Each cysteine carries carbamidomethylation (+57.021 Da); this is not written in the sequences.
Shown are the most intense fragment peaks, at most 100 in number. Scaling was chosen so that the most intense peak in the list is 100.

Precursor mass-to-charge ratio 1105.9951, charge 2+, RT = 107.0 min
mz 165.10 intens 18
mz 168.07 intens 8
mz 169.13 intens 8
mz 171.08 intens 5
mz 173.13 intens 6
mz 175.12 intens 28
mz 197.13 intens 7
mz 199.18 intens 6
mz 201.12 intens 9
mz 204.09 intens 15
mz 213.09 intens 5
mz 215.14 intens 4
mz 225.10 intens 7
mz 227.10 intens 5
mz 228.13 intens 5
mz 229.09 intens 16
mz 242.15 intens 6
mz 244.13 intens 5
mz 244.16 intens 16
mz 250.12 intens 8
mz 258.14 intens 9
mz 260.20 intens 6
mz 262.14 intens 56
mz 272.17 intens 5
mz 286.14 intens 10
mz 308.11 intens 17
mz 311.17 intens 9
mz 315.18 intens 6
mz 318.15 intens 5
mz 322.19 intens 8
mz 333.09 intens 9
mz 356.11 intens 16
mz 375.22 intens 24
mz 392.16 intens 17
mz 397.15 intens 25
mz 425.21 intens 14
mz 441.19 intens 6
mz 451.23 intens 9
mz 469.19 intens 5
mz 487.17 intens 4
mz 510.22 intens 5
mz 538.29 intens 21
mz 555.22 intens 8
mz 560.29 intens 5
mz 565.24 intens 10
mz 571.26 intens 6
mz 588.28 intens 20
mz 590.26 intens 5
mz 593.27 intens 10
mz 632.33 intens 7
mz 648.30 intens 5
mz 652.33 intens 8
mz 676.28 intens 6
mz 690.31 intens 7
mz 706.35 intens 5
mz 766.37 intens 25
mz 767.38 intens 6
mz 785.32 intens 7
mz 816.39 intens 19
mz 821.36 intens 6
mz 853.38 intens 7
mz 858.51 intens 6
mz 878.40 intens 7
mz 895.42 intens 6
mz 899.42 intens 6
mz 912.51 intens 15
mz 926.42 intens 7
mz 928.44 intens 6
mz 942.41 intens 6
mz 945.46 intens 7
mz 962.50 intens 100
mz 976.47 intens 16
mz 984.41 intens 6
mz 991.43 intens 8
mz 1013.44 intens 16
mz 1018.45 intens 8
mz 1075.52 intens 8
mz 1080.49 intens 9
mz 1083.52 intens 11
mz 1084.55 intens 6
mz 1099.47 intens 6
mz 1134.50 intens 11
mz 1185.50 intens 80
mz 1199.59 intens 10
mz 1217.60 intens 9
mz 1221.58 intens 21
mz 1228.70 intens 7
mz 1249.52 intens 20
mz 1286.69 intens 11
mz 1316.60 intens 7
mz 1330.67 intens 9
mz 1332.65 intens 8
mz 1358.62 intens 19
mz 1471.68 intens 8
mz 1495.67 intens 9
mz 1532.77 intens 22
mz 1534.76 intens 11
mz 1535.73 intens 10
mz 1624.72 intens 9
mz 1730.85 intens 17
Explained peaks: 262.14 -> y2 +DK, 375.22 -> y3 +I, 538.29 -> y4 +Y, 652.33 -> y5 +N, 766.37 -> y6 +N, 962.50 -> y8 +PV, 1221.58 -> y11 +SGD, 1358.62 -> y12 +H, 308.11 -> b2 +FC, 1249.52 -> b11, 244.13 -> y2-18, 945.46 -> y8-17, 676.28 -> b6-64, 926.42 -> b8-64, 1185.50 -> b11-64, 1495.67 -> b14-64, 286.14 -> internal-DGL, 311.17 -> internal-PVN, 318.15 -> internal-GLM[+15.9949], 333.09 -> internal-CDG, 392.16 -> internal-NNY, 397.15 -> internal-HSGD, 425.21 -> internal-PVNN, 588.28 -> internal-PVNNY
Putative peptide: FCDGLM[+15.9949]IHSGDPVNNYIDK
Chance of being right: 99%
Elemental formula: C95H143N25O32S2
Monoisotopic mass: 2209.9772 Da
Mass error: -0.7 ppm
Share of listed intensity explained: 44%
Species: Schistosoma mansoni
Precursor neutral mass: 2209.976 Da
Order not shown by the fragments: F1-C2, D3-I7, S9-D11, P12-V13, D18-K19

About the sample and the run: The sample analysed here came from Schistosoma mansoni. Adult worms perfused from mice at 45 days, fixed in RNAlater, microdissected; sonicated, RapiGest denaturation, reduction/alkylation, trypsin digestion; nano-LC-MS/MS DDA on Q Exactive HF, Orbitrap Fusion (CID/HCD) or Q Exactive (geLC). The proteins were cleaved with trypsin.